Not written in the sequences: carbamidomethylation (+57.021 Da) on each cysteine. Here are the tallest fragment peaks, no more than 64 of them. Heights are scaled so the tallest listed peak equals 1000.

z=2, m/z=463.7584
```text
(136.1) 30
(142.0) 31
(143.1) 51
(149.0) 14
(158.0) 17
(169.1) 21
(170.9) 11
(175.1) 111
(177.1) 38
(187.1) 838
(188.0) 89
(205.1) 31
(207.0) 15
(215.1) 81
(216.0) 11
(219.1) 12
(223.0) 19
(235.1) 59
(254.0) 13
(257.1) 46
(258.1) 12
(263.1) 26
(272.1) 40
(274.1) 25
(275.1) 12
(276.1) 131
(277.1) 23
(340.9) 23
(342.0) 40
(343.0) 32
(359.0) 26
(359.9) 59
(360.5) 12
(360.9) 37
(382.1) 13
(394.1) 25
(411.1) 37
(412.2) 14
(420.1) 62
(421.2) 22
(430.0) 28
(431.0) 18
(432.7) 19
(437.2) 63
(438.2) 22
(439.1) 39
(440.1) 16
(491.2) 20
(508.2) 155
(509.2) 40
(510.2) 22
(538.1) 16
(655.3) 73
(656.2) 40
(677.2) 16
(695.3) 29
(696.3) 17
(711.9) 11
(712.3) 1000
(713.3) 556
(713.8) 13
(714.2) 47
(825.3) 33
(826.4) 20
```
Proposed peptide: TLGFAYVR
Estimated probability: 99%
Chemical formula: C44H67N11O11 | Calculated mass: 925.5022 Da | Matched intensity: 74% | Backbone bonds with an ion: 7 of 7 | Organism: Trichodesmium erythraeum | Measured neutral mass: 925.502 Da | Residues the ladder does not order: none
Fragment matches:
y1	175.1
y2	274.1
y3	437.2
y4	508.2
y5	655.3
y6	712.3
y7	825.3
b2	215.1
b3	272.1
y2-NH3	257.1
y3-NH3	420.1
y4-NH3	491.2
y6-NH3	695.3
a2	187.1
immonium Y	136.1
y3-NH3 13C	421.2
y3 13C	438.2
y4 13C	509.2
y5 13C	656.2
y6-NH3 13C	696.3
y6 13C	713.3
y7 13C	826.4

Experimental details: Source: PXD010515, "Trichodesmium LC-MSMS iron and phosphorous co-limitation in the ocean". Derived from Trichodesmium erythraeum IMS101. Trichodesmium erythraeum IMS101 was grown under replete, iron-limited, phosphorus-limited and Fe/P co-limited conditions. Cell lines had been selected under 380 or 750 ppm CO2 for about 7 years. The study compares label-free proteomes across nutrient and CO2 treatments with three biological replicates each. Experimental condition: strain: IMS101. For digestion, trypsin was used. Data acquired on Orbitrap Fusion. Low-resolution MS/MS; allow 0.5 m/z on fragment masses.